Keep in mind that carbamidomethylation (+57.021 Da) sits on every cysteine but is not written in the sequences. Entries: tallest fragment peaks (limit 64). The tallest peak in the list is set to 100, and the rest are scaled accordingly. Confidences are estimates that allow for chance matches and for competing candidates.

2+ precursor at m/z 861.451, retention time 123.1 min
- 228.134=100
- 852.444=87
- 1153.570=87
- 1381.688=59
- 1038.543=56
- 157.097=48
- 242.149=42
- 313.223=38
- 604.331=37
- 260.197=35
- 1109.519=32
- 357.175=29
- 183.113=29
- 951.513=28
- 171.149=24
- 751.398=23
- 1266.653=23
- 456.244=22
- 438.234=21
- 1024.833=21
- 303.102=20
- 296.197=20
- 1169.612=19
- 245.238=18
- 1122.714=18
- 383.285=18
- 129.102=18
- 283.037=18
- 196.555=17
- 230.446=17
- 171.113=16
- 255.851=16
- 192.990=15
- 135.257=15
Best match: VGALDLDSVTFENTLK
Posterior probability: 0.99
Other candidates: none close
Formula: C76H124N18O27 | Bond coverage: 11 of 15 | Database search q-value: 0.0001 | Organism: Sparus aurata | Precursor neutral mass: 1720.887 Da | Residues whose order the peaks leave open: V1-G2, E12-T14, L15-K16
Annotation: 228.134 (b3), 852.444 (y7), 1153.570 (y10), 1381.688 (y12), 1038.543 (y9), 157.097 (b2), 242.149 (internal GAL), 604.331 (y5), 260.197 (y2), 357.175 (internal GALD), 951.513 (y8), 751.398 (y6), 1266.653 (y11), 456.244 (b5), 438.234 (b5-H2O), 129.102 (a2)

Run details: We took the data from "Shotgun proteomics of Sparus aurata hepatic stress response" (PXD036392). The sample was obtained from Sparus aurata. Sample conditions: material: liver; trial: net handling; time: 45 days. The digest was prepared with trypsin. Spectra were acquired on Q Exactive.